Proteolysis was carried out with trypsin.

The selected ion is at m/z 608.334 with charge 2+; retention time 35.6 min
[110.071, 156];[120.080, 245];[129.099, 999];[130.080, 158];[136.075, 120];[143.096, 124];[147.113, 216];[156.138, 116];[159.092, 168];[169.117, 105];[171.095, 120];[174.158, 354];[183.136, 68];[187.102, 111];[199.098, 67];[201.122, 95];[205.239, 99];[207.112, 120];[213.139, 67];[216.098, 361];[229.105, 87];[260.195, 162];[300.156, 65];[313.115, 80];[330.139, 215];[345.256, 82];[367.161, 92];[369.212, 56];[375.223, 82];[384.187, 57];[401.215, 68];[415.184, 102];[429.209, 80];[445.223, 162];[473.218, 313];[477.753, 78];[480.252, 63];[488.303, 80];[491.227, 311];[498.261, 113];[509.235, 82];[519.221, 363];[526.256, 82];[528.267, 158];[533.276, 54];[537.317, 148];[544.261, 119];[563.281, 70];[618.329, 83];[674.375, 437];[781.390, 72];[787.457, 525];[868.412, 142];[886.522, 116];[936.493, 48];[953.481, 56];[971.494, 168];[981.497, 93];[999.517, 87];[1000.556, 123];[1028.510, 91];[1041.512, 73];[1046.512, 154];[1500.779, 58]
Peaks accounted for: y1 147.113, b2 216.098, y2 260.195, IGE internal 300.156, b3-17 313.115, b3 330.139, y3 375.223, a4 401.215, GEID internal 415.184, b4 429.209, y4 488.303, y6 674.375, y7 787.457, y8 886.522, y9 1000.556
Best candidate: TNNVIGEIDIK (99%)
Modified residues: none | Molecular formula: C52H90N14O19 | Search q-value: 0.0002 | Precursor neutral mass: 1214.653 Da | Specificity: one end was not made by the enzyme | Order not fixed by the main ion series: T1-N2, G6-E7